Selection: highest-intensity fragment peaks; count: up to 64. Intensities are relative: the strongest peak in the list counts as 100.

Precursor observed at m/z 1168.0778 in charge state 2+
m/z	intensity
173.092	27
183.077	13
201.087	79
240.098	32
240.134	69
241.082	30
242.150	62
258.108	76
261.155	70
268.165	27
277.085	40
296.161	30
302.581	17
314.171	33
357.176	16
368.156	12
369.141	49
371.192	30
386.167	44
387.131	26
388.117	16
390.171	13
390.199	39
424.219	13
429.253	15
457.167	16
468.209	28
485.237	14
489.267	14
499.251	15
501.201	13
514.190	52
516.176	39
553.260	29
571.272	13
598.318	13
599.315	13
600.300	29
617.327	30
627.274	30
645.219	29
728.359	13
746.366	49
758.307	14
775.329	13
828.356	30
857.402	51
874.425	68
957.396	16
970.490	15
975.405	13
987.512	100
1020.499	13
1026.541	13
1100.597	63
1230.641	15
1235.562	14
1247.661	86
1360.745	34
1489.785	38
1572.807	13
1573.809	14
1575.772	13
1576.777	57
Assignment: EAIQEQM[+15.9949]ELFLLQEQVEKN
Confidence: confident
Mods: oxidation on M7
Elemental formula: C101H163N25O36S
Monoisotopic mass: 2334.1413 Da
Bonds covered: 14 of 18
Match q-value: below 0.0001
Source protein: ATP synthase subunit alpha, chloroplastic (atpA, A0A151S9E8)
Precursor neutral mass: 2334.141 Da
Marked peaks:
173.092 a2
183.077 b2-18
201.087 b2
240.098 int QE-18
242.150 int IQ
258.108 int QE
261.155 y2
277.085 int M[+15.9949]E
296.161 b3-18
314.171 b3
357.176 int EQV
368.156 int QEQ-18
371.192 int IQE
386.167 int QEQ
390.171 int M[+15.9949]EL
390.199 y3
424.219 b4-18
485.237 int QEQV
489.267 y4
499.251 int IQEQ
553.260 b5-18
571.272 b5
599.315 y5-18
600.300 y5-17
617.327 y5
728.359 y6-18
746.366 y6
828.356 b7-18
857.402 y7-17
874.425 y7
957.396 b8-18
970.490 y8-17
975.405 b8
987.512 y8
1100.597 y9
1230.641 y10-17
1235.562 b10
1247.661 y10
1360.745 y11
1489.785 y12

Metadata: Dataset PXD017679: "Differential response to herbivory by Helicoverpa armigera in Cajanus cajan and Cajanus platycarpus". The sample was obtained from Cajanus cajan. Sample details: material: leaf. The proteins were cleaved with trypsin. Run on Q Exactive HF.